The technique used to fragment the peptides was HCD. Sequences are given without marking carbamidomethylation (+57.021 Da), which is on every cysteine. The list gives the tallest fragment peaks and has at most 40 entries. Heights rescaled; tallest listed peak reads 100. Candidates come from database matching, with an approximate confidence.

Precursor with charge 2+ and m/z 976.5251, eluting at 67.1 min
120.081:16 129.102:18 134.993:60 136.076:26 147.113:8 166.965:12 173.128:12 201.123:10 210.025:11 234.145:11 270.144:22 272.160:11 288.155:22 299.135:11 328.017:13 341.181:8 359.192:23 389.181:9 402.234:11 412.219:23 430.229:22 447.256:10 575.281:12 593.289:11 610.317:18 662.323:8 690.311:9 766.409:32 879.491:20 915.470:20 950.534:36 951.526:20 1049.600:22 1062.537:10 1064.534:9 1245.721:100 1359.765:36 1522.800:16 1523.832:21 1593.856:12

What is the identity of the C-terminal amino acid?
Lysine (K).

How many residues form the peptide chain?
19 amino acid residues.

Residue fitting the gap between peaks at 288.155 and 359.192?
The interval measures 71.037 and matches alanine (A), residue mass 71.037.

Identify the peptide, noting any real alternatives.
SSIAAYNPVVALGVYNVSK (99%)

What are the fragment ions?
y1 at 147.11, y2 at 234.15, y4 at 447.26, y5 at 610.32, y7 at 766.41, y8 at 879.49, y9 at 950.53, y10 at 1049.60, y12 at 1245.72, y13 at 1359.77, y15 at 1593.86, b3 at 288.16, b4 at 359.19, b5 at 430.23, b6 at 593.29, y1-H2O at 129.10, b3-H2O at 270.14, b4-H2O at 341.18, b5-H2O at 412.22, b6-H2O at 575.28, b7-NH3 at 690.31, a5 at 402.23, int SI-CO at 173.13, int SI at 201.12, int SIA at 272.16, immonium Y at 136.08

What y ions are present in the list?
y1, y2, y4, y5, y7, y8, y9, y10, y12, y13 and y15.